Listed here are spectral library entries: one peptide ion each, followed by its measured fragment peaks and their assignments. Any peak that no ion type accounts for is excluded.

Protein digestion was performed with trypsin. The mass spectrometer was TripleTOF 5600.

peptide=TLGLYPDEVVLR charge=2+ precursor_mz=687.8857
187.15 26 a2
215.14 11 b2
272.16 33 b3
385.25 30 b4
441.20 7 int. PDEV
486.34 11 y4
495.77 11 y8^2
530.30 11 b5-H2O
615.38 26 y5
827.47 100 y7
973.49 7 y8-NH3
1160.63 31 y10
Reliability: confident, 99%